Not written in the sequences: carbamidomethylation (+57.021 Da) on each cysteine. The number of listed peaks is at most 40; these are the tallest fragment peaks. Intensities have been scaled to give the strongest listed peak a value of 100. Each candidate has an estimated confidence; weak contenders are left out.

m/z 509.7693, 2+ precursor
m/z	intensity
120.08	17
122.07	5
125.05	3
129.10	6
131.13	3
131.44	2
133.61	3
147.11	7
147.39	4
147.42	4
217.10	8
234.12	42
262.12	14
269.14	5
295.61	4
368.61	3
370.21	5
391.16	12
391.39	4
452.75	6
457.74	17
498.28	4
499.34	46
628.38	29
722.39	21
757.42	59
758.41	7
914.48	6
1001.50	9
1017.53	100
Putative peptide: NFEEPRVK
Estimated probability: 0.99
Modifications: none
Formula: C45H71N13O14
Theoretical neutral mass: 1017.5243 Da
Share of listed intensity explained: 53%
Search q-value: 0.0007
Observed mass: 1017.524 Da
Order not shown by the fragments: P5-V7
Ion assignments:
757.42 y(6)
499.34 y(4)
234.12 a(2)
628.38 y(5)
120.08 imm(F)
262.12 b(2)
391.16 b(3)
147.11 y(1)
129.10 y(1)-H2O
452.75 y(7)²⁺
370.21 y(6)-H2O²⁺

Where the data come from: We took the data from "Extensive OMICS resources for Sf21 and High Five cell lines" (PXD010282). Species in the dataset: Spodoptera frugiperda and Trichoplusia ni. Recorded for this sample: strain: High Five; material: cells; extract: tryptic peptides, high pH reversed-phase prefractionated; method: MaxQuant Andromeda peak list, HCD FTMS. enzyme=trypsin. Multiply charged fragments may be listed at their singly charged m/z, since the data were charge-deconvoluted.